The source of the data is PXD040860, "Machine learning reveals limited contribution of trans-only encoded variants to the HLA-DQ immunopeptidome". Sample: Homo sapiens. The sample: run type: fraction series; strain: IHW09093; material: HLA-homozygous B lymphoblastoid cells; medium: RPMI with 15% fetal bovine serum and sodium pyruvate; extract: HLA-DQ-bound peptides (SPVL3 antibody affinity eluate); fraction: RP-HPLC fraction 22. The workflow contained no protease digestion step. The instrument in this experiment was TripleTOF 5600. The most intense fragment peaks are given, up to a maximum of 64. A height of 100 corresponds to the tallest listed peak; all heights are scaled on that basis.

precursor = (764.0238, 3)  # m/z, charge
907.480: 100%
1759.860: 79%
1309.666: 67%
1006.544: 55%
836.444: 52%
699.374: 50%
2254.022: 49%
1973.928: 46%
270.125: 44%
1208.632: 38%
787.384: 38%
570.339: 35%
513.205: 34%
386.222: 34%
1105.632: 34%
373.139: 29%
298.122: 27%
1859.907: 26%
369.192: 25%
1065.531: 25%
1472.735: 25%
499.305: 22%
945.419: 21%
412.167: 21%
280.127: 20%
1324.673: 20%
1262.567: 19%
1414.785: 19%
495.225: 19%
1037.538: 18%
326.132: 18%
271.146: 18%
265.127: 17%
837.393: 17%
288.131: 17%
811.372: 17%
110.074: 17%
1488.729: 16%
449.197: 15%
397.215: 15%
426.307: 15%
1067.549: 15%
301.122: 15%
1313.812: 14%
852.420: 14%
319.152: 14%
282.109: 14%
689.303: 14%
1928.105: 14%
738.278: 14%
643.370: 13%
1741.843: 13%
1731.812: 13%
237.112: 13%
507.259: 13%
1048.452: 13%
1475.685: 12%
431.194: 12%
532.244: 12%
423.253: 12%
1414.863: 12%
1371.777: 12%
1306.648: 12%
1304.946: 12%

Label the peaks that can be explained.
907.480 y8, 1759.860 y16, 1309.666 y12, 1006.544 y9, 836.444 y7, 699.374 y6, 1208.632 y11, 787.384 y14 2+, 570.339 y5, 513.205 b4-H2O, 386.222 y3, 1105.632 y10, 298.122 b2-H2O, 369.192 y3-NH3, 1472.735 y13, 499.305 y4, 412.167 b3-H2O, 288.131 a2, 110.074 imm. H, 1741.843 y16-H2O

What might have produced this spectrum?
EWNTGETYTCVVAHEALPNR 99%